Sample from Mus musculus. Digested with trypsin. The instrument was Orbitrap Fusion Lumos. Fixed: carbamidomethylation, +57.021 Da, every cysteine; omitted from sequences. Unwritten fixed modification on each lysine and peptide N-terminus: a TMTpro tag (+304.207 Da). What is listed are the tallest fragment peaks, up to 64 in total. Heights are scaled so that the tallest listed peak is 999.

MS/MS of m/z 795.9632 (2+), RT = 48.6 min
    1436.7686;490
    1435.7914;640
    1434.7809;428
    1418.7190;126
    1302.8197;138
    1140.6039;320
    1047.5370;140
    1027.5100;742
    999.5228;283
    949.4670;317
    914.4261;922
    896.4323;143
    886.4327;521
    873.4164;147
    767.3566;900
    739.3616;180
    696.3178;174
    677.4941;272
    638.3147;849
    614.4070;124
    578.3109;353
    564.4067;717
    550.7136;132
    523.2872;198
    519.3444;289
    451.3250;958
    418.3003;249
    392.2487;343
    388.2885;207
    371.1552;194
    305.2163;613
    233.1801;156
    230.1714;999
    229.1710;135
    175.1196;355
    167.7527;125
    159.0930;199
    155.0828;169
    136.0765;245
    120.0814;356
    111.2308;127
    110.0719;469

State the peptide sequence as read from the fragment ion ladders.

The precursor appears at m/z 795.9632 with charge 2+; its neutral mass is 1589.912 Da.

y ladder, starting at 19.018 for water plus a proton, read from the C-terminus:
y1 451.3250: +432.3072 = K(+304.21)
y2 564.4067: +113.0817 = L/I
y3 677.4941: +113.0874 = L/I
The last y ion falls 913.43 short of MH+, which corresponds to a gap that this step does not resolve

The b ladder begins at 1.007 (a proton) and is read from the N-terminus:
b1 392.2487: +391.2414 = S with the terminal +304.21
b2 523.2872: +131.0385 = M
b3 638.3147: +115.0275 = D
b4 767.3566: +129.0419 = E
b5 914.4261: +147.0695 = F
b6 1027.5100: +113.0839 = L/I
b7 1140.6039: +113.0939 = L/I
From the last b ion to the whole peptide (MH+ - H2O): 432.30 = K(+304.21)

The matched peptide is SMDEFLLK, calculated mass 1589.898 Da. Note that the steps do not separate L from I.

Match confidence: 0.99
Ions assigned: y1 = 451.3250 | b5 = 914.4261 | b4 = 767.3566 | b3 = 638.3147 | b6 = 1027.5100 | y2 = 564.4067 | intact tag = 305.2163 | a5 = 886.4327 | imm. F = 120.0814 | b1 = 392.2487 | b7 = 1140.6039 | a6 = 999.5228 | y3 = 677.4941 | b2 = 523.2872 | a4 = 739.3616